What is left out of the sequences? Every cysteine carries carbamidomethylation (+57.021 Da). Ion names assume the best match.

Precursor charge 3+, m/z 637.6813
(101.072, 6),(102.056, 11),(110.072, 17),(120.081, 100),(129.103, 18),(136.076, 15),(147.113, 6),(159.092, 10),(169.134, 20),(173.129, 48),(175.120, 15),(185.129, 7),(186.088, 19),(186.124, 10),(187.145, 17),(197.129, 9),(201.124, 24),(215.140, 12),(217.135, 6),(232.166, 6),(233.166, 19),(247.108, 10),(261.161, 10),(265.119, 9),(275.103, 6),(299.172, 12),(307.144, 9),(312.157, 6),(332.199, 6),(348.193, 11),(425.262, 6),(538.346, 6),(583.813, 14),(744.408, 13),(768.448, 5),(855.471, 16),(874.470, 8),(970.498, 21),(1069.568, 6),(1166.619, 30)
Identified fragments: 102.056 immonium E, 110.072 immonium H, 120.081 immonium F, 169.134 internal VP-CO, 173.129 a2, 175.120 y1, 185.129 internal LA, 186.088 internal AN, 197.129 internal VP, 201.124 b2, 261.161 y4-NH3^2, 299.172 internal LAN, 312.157 internal PVD, 332.199 internal FLA, 348.193 b3, 425.262 y3, 538.346 y4, 583.813 y10^2, 855.471 y7, 970.498 y8, 1069.568 y9, 1166.619 y10
Peptide matches:
1. SLFLANVPVDSTELHLR - 99%
Modified residues: none | Calculated mass: 1910.0262 Da | Precursor mass error: -2.1 ppm | Intensity explained: 69% | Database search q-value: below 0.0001 | Residues whose order the peaks leave open: S1-L2, L4-V7, S11-E13, H15-L16

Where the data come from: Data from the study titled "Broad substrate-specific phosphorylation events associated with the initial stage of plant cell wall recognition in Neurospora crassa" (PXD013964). Taxon: Neurospora crassa. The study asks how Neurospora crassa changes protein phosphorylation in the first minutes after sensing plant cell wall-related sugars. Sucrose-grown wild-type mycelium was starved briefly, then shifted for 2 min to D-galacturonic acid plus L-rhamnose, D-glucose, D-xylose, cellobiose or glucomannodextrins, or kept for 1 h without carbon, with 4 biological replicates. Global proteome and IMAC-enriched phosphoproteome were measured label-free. The sample: strain: FGSC 2489; genotype: wild type; medium: Vogel's salts, pre-grown on 2% sucrose; treatment: cellobiose; dose: 0.5%; time: 2 minute. The proteins had been digested by trypsin. The spectra were recorded on Q Exactive.